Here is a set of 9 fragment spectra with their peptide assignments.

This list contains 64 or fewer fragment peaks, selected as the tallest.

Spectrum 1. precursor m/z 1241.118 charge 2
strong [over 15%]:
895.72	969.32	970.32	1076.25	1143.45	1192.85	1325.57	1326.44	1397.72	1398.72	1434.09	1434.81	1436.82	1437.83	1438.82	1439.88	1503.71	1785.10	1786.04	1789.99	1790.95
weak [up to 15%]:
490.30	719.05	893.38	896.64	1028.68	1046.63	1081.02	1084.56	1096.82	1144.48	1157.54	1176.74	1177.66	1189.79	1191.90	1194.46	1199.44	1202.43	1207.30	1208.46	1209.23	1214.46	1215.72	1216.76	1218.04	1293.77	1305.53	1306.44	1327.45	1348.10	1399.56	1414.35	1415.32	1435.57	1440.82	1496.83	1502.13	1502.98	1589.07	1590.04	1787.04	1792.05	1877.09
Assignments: {"y4": 490.30, "y12": 1397.72, "y13 +V": 1496.83, "y16 +PPV": 1789.99, "y16^2": 895.72, "y22^2": 1191.90, "b11": 1084.56, "b18 or y17": 1877.09, "y12 M+1": 1398.72, "y16 M+1": 1790.95}
First choice: VYLASASPPVVYPNVYGVDMPSR (very likely, 90%)
Bond coverage: 5 of 22
Observed mass: 2480.221 Da

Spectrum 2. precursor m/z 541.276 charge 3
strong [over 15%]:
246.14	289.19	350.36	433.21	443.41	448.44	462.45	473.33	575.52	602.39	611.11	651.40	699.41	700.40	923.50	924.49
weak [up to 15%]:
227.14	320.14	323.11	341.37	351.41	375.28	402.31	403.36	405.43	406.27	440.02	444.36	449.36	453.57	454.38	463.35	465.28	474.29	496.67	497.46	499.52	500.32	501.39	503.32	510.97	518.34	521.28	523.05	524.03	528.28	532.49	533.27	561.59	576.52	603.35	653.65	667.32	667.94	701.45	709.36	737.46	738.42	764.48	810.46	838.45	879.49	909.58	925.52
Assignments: {"y3 +GGR": 289.19, "y4 +L": 402.31, "y5 +A": 473.33, "y6 +E": 602.39, "y7 +P": 699.41, "y7^2": 350.36, "y8^2 +W": 443.41, "b7": 737.46, "b8 +W": 923.50, "b8^2": 462.45, "b9^2 +P": 510.97, "b10^2 +E": 575.52, "b11^2 +A": 611.11, "b12^2 +L": 667.32, "y4 M+1": 403.36, "y5 M+1": 474.29, "y6 M+1": 603.35, "y7 M+1": 700.40, "b7 M+1": 738.42, "b8 M+1": 924.49}
First choice: LPHFGGQWPEALGGR (very likely, 90%)
Bond coverage: 6 of 14
Observed mass: 1620.806 Da

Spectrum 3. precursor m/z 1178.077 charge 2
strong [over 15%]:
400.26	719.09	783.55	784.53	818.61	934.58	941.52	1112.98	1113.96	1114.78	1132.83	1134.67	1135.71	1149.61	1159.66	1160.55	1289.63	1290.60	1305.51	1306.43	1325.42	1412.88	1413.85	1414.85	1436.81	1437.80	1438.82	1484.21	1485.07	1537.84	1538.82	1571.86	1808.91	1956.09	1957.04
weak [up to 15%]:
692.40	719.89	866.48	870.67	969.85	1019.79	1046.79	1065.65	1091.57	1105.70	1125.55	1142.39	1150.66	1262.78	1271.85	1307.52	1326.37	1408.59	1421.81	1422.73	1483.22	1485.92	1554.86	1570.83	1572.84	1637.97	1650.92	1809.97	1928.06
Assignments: {"y4": 400.26, "y8": 818.61, "y13": 1421.81, "b6": 692.40, "b8 +LE": 934.58, "b10 +SI": 1134.67, "b11 +Q": 1262.78, "b13 +C[Carbamidomethyl]D": 1537.84, "b14 +L": 1650.92, "b16 +SA": 1808.91, "b17 +F": 1956.09, "a17": 1928.06, "b10 M+1": 1135.71, "b13 M+1": 1538.82, "b16 M+1": 1809.97, "b17 M+1": 1957.04}
First choice: RATYAELESIQC[Carbamidomethyl]DLSAFPGVK (very likely, 90%)
Bond coverage: 8 of 20
Observed mass: 2354.139 Da

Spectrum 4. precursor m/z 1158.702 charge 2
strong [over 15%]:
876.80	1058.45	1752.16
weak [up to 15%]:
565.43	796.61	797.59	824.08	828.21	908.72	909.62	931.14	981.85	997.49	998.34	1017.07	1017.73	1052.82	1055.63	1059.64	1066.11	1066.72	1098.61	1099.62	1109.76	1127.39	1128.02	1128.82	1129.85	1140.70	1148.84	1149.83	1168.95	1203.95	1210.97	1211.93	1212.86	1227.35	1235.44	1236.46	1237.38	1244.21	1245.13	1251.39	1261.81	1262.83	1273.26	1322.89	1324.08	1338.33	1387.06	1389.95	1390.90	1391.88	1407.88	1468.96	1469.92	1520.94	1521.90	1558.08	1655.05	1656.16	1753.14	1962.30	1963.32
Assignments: {"y8": 796.61, "y12": 1148.84, "y13 +L": 1261.81, "y16 +PAQ": 1558.08, "y17 +P": 1655.05, "y17^2": 828.21, "y18 +P": 1752.16, "y18^2": 876.80, "y20 +PL": 1962.30, "y20^2": 981.85, "b6": 565.43, "b11": 1055.63, "b15": 1407.88, "b16 +L": 1520.94, "b15-17": 1390.90, "a12": 1140.70, "y8 M+1": 797.59, "y13 M+1": 1262.83, "b15-17 M+1": 1391.88, "b16 M+1": 1521.90, "y17 M+1": 1656.16, "y18 M+1": 1753.14, "y20 M+1": 1963.32}
First choice: LVAAPLPPPAQLPAALPAGALLVR (very likely, 90%)
Bond coverage: 8 of 23
Observed mass: 2315.389 Da

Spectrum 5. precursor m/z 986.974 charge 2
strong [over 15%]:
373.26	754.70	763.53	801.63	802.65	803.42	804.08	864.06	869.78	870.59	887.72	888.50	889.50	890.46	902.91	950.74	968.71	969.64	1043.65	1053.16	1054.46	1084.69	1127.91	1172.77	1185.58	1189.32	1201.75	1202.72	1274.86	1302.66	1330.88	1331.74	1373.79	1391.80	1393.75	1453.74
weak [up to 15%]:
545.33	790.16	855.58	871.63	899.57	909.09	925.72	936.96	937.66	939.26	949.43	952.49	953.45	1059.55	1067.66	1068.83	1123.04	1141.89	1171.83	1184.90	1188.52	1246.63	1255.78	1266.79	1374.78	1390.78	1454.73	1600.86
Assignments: {"y3 +PEK": 373.26, "y7": 802.65, "y8 +S": 889.50, "y11 +NVV": 1201.75, "y12 +T": 1302.66, "y13 +A": 1373.79, "b10": 1084.69, "b11 +S": 1171.83, "b15": 1600.86, "b10-17": 1067.66, "y8 M+1": 890.46, "y11 M+1": 1202.72, "y13 M+1": 1374.78}
First choice: IVNSWATNVVSNAEDPEK (very likely, 90%)
Bond coverage: 6 of 17
Observed mass: 1971.933 Da

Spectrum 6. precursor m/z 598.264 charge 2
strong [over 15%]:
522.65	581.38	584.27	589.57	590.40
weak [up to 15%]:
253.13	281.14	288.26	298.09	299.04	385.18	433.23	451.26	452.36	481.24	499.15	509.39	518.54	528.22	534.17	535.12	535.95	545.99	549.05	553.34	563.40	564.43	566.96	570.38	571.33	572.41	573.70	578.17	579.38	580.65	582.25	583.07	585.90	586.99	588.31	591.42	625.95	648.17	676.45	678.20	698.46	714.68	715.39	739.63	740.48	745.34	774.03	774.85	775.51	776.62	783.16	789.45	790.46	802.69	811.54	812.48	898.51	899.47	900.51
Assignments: {"y3 +FER": 451.26, "y6 +NVF": 811.54, "y7 +S": 898.51, "y8^2 +H": 518.54, "b2 +C[Carbamidomethyl]H": 298.09, "a5": 570.38, "y4-17 or b5-17": 581.38, "parent-18^2": 589.57, "y6 M+1": 812.48, "y7 M+1": 899.47}
First choice: C[Carbamidomethyl]HSNVFFER (near certain, 98%)
Bond coverage: 4 of 8
Observed mass: 1194.513 Da

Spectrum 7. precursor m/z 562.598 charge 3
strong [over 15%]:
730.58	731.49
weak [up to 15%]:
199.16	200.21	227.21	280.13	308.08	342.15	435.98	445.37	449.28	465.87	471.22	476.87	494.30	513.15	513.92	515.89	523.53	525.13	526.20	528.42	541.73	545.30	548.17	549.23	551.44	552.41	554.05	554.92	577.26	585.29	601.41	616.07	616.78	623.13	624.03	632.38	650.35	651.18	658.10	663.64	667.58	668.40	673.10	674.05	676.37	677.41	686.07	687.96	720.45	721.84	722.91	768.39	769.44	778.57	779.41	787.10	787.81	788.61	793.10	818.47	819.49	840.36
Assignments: {"y7^2": 515.89, "y8^2 +A": 551.44, "y10^2 +NE": 673.10, "y11^2 +D": 730.58, "y12^2 +I": 787.10, "b2 +LI": 227.21, "a2": 199.16}
First choice: LIDNEAC[Carbamidomethyl]LQHMWR (near certain, 99%)
Bond coverage: 5 of 12
Observed mass: 1684.772 Da

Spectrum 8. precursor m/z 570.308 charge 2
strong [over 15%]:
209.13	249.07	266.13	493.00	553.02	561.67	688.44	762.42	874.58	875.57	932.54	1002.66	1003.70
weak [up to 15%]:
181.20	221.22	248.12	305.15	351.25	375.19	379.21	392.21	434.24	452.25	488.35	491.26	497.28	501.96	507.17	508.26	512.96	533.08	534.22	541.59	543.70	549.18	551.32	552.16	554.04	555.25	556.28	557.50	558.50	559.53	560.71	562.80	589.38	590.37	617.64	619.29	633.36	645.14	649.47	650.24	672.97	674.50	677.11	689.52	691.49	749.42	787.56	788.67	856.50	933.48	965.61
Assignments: {"y3 +AER": 375.19, "y4 +L": 488.35, "y5 +T": 589.38, "y6 +V": 688.44, "y7 +V": 787.56, "y8 +S": 874.58, "y9 +Q": 1002.66, "b2 +HQ": 266.13, "b4 +SV": 452.25, "b5 +V": 551.32, "b9": 965.61, "y8-18": 856.50, "y9-18^2": 493.00, "b2-18": 248.12, "b2-17": 249.07, "b4-18": 434.24, "b5-17": 534.22, "parent-18^2": 561.67, "y5 M+1": 590.37, "y6 M+1": 689.52, "y7 M+1": 788.67, "y8 M+1": 875.57}
First choice: HQSVVTLAER (near certain, 99%)
Bond coverage: 8 of 9
Observed mass: 1138.601 Da

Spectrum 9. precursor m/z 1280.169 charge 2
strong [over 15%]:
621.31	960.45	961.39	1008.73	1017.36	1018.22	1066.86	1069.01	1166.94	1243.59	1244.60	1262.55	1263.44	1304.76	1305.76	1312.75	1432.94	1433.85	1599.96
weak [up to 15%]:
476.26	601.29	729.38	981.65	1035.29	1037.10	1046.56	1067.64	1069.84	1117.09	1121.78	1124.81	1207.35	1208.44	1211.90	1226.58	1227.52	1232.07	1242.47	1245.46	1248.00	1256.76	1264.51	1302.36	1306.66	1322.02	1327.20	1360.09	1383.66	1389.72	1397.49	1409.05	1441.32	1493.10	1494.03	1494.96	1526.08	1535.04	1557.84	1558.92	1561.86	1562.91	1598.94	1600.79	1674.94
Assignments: {"y5": 476.26, "y13": 1304.76, "y14 +K": 1432.94, "y15 +E": 1561.86, "y16 +L": 1674.94, "y19^2 +PFN": 1017.36, "b9-17": 981.65, "y13 M+1": 1305.76, "y14 M+1": 1433.85, "y15 M+1": 1562.91}
First choice: QVTVVPFNLEKPAEFEAAIGSANK (very likely, 90%)
Bond coverage: 6 of 23
Observed mass: 2558.323 Da

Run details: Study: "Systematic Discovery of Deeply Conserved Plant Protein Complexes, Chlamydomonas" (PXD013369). The sample under study is from Chlamydomonas reinhardtii. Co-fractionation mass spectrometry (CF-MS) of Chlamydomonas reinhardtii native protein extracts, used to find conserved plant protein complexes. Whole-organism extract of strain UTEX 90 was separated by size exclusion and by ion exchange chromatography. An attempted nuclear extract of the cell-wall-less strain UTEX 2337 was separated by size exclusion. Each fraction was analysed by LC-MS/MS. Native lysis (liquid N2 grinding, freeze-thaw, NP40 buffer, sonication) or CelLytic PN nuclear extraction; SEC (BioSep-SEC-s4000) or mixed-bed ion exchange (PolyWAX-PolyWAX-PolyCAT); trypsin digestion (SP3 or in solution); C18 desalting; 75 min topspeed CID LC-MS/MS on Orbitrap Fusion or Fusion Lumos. The protease used was trypsin. Fragment m/z values are accurate only to about 0.5.